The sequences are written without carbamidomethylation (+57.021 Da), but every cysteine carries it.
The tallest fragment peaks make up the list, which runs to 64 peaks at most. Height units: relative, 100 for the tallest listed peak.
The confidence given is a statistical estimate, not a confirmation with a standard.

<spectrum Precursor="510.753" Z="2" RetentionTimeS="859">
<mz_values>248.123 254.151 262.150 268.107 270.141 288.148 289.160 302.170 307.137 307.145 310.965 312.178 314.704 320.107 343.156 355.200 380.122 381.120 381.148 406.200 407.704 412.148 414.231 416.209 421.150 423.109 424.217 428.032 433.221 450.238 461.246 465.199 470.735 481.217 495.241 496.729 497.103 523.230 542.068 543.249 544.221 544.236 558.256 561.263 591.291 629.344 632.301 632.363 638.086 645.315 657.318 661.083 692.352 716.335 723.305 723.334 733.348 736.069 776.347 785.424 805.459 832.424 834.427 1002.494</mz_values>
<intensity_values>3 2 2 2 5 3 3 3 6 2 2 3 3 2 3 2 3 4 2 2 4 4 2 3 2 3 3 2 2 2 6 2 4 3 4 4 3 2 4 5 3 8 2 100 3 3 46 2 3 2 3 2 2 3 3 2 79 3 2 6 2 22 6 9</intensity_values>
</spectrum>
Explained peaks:
ion	m/z
y5	561.263
y7	733.348
y6	632.301
y8	832.424
y5-NH3	544.236
b3-H2O	270.141
y5-H2O	543.249
y8-H2O^2	407.704
y7-NH3	716.335
internal TVT	302.170
Candidates, best first:
- STVTAPSSDR	90%
Protein: Chemotaxis protein methyltransferase (CCNA_00444, A0A0H3C6W0)
Position in protein: 2-11
Taxon: Caulobacter vibrioides

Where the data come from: The analysed material came from Caulobacter vibrioides NA1000. Sample conditions: strain: NA1000; material: whole cells. Digestion of the proteins employed trypsin. The instrument was timsTOF Pro.